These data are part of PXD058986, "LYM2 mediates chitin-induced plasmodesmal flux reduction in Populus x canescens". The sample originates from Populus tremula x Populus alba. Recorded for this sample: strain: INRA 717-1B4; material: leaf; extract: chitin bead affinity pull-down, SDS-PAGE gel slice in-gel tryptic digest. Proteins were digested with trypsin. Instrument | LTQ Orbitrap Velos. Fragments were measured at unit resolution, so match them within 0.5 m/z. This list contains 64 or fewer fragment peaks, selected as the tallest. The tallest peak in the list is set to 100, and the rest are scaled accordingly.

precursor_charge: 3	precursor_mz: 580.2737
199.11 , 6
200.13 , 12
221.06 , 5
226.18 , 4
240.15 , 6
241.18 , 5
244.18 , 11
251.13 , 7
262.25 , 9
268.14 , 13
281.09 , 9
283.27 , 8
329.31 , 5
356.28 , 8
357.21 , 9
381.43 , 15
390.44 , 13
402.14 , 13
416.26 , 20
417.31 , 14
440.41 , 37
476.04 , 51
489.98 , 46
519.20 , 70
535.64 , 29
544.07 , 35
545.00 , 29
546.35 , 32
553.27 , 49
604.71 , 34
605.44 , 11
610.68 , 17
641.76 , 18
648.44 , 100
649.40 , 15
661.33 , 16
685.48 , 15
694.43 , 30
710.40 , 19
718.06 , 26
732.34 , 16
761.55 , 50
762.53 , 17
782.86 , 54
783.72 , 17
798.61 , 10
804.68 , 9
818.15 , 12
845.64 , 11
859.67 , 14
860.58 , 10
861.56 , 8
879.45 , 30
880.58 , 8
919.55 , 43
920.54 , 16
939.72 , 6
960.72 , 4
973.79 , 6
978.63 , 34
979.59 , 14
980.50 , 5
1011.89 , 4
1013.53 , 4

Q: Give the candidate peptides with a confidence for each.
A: AQEQFQM(ox)VLEEQSR - 0.99

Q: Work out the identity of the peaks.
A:
200.13 b2
244.18 y2-H2O
262.25 y2
329.31 b3
381.43 y6++
390.44 y3
440.41 b7++
489.98 b8++
519.20 y4
546.35 b9++
648.44 y5
649.40 y5 isotope
732.34 b6
761.55 y6
762.53 y6 isotope
782.86 b13++
879.45 b7
880.58 b7 isotope
978.63 b8
979.59 b8 isotope

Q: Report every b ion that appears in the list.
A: b2, b3, b6, b7, b8, b9 and b13.

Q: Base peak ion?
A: Ion: y5. m/z: 648.44. Corresponds to the last 5 residues (EEQSR), charge 1+.